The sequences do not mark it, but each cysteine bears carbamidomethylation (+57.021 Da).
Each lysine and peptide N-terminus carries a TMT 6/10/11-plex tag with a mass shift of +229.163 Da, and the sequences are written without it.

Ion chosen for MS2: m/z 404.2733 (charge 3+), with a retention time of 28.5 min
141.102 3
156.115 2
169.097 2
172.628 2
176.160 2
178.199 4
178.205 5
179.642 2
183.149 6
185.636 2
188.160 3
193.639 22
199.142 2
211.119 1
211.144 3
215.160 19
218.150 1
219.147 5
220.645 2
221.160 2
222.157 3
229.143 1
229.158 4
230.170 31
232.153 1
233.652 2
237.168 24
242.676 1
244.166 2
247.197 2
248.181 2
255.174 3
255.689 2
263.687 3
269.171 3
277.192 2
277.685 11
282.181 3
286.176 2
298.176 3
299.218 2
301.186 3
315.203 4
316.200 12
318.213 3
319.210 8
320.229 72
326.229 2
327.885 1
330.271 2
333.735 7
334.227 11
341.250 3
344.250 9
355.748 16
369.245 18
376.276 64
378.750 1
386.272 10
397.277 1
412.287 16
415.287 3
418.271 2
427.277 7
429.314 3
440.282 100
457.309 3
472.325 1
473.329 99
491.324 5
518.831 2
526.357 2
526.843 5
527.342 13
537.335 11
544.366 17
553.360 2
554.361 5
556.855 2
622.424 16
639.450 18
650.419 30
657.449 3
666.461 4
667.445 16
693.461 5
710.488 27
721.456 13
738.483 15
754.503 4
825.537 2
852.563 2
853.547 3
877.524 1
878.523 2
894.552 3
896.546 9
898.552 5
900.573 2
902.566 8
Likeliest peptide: RAPLAPK
P(correct): 99%
Monoisotopic mass: 1209.7963 Da
Cleavages seen: 6 of 6
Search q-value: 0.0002
Protein match: Alpha-aminoadipic semialdehyde synthase, mitochondrial (Aass, Q99K67)
Position in protein: 39-45
Taxon: Mus musculus
Measured neutral mass: 1209.798 Da
Order not shown by the fragments: none
Interpreted peaks:
ion	m/z
internal AP-CO	141.10
internal AP	169.10
internal PL-CO	183.15
b1++	193.64
internal PL	211.14
b2-NH3++	220.65
b2++	229.16
intact tag	230.17
y2++	237.17
b3-NH3++	269.17
b3++	277.69
internal APL	282.18
b4++	334.23
y5-NH3++	369.25
y1	376.28
b1	386.27
b6++	418.27
a2	429.31
b2-NH3	440.28
b2	457.31
y2	473.33
y3-H2O	526.36
y3-NH3	527.34
b3-NH3	537.34
y3	544.37
b3	554.36
a4	639.45
b4-NH3	650.42
y4	657.45
b4	667.45
a5	710.49
b5-NH3	721.46
b5	738.48
y5	754.50
y6	825.54

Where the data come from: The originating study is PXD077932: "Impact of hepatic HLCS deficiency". The origin of the sample is Mus musculus. Sample details: run type: fraction series; material: liver; genotype: Hlcs floxed; time: 24 h fasted; tmt mix: eGFP-injected control and iCre-injected Hlcs liver knockout; fraction: 10. Digestion protease: trypsin. Recorded with HCD fragmentation (instrument: Orbitrap Fusion Lumos).